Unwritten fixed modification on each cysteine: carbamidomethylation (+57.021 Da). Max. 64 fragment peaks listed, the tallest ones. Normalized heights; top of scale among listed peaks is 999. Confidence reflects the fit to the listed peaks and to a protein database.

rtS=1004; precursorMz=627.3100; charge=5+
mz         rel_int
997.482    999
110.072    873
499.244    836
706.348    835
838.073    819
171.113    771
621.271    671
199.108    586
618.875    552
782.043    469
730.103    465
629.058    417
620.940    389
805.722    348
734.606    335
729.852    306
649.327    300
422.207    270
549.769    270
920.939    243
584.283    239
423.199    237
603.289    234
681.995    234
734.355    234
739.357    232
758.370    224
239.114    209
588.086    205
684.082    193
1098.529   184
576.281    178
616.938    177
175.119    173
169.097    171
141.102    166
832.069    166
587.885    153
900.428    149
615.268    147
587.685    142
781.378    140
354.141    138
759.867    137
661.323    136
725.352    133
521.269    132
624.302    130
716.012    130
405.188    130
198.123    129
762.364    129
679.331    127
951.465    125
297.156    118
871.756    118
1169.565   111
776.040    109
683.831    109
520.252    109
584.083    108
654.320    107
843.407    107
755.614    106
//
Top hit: PTPSHTPAGAATPGRGDTPGHATPGHGGATSSAR (confidence 99%)
Modifications: none; Molecular formula: C129H202N46O46; Theoretical neutral mass: 3131.4881 Da; Mass error: +8.1 ppm; Share of listed intensity explained: 63%; Bond coverage: 17 of 33; Protein match: Splicing factor 3B subunit 1 (SF3B1, O75533); Species: Homo sapiens; Neutral mass: 3131.514 Da; Stretches of unproven order: P1-T2, P3-H5, G9-A10, A11-T12, P13-D17, T18-H21, G28-A29, T30-A33
Labelled peaks:
mz,ion
110.072,immonium H
141.102,int(PA-CO)
169.097,int(PA)
171.113,a2
175.119,y1
199.108,b2
239.114,int(HT)
297.156,int(PAGA)
422.207,y9(2+)
423.199,int(TPSH)
499.244,y11(2+)
520.252,b5
521.269,y5
549.769,y12(2+)
576.281,y13-H2O(2+)
584.283,int(PGRGDT)
587.685,y32(5+)
587.885,y32(5+)+i
588.086,y32(5+)+2i
603.289,b6-H2O
649.327,y7
681.995,y22(3+)
706.348,y8
739.357,y24(3+)
781.378,y17(2+)
782.043,y26(3+)
805.722,y27(3+)
838.073,y28(3+)
843.407,y9
871.756,y29(3+)
900.428,y10
997.482,y11
1098.529,y12
1169.565,y13

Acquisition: The origin of the sample is Homo sapiens. Sample details: strain: HEK293; material: cells; fraction: 04. The experiment used HCD for fragmentation.